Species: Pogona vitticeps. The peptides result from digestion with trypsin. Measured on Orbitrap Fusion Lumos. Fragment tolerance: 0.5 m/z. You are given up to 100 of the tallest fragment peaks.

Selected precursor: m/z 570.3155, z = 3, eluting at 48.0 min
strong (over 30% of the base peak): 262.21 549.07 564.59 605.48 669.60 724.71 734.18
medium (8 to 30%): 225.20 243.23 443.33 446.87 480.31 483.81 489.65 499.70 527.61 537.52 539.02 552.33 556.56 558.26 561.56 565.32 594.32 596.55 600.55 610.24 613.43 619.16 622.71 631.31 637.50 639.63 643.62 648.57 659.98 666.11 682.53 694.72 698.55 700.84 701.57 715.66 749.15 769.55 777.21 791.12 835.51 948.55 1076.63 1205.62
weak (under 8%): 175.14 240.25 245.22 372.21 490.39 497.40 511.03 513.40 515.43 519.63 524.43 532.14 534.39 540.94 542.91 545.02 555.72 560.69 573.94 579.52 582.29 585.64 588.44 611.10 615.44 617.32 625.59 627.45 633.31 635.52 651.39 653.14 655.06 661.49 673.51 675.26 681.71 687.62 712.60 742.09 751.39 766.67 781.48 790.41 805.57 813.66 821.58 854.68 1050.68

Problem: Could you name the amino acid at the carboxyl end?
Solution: Arginine [R].

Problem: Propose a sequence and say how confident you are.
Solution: [+42.0106]-SIEKIHAREILDSR
ID confidence: 0.99

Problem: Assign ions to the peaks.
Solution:
- y1, 175.14
- b2-H2O, 225.20
- b2, 243.23
- y2, 262.21
- b3, 372.21
- y11+++, 446.87
- y8++ or b8-H2O++, 480.31
- b8++ or y12+++, 489.65
- y4, 490.39
- y13+++, 527.61
- y9++, 549.07
- precursor-H2O+++, 564.59
- y10++, 605.48
- b10++, 610.24
- b5, 613.43
- y11++, 669.60
- b12++, 724.71
- y12++, 734.18
- y13++, 790.41
- b7, 821.58